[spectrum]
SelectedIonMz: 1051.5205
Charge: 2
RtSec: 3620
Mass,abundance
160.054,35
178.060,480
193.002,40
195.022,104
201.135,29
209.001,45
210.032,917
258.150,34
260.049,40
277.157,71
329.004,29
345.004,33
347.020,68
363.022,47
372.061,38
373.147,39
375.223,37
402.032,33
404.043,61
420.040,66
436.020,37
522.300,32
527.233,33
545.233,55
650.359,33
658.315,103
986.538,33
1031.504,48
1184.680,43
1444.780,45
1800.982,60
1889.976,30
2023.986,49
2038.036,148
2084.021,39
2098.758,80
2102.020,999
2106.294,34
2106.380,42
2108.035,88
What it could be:
1. ATDEQLKTVM[+15.9949]GDFGAFVEK (confidence 90%)
Formula: C92H144N22O32S
Theoretical neutral mass: 2101.0038 Da
Share of listed intensity explained: 33%
Bonds covered: 6 of 18
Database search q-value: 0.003
Protein: Albumin (ALB, P49822)
Location: 563-581
Taxon: Canis lupus
Fragment assignments: 258.150 (y2-H2O), 375.223 (y3), 522.300 (y4), 527.233 (b5-H2O), 545.233 (b5), 650.359 (y6), 658.315 (b6), 986.538 (b9), 1444.780 (y13), 2102.020 (parent)

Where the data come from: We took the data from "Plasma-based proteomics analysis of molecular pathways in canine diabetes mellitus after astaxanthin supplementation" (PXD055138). Organism(s): Canis lupus familiaris. Label-free plasma proteomics examined how diabetes mellitus alters the canine plasma proteome and whether 90 days of daily oral astaxanthin supplementation, given alongside standard treatment, shifts it. Diabetic dogs were sampled before (day 0) and after (day 90) supplementation, and clinically healthy dogs were sampled once as controls. Plasma samples were pooled within each group before analysis. Sample conditions: material: blood plasma (pooled within group); health: diabetes mellitus; time: day 0; method: nano-LC C18, positive mode, Q-TOF compact, label-free. The protease used was trypsin.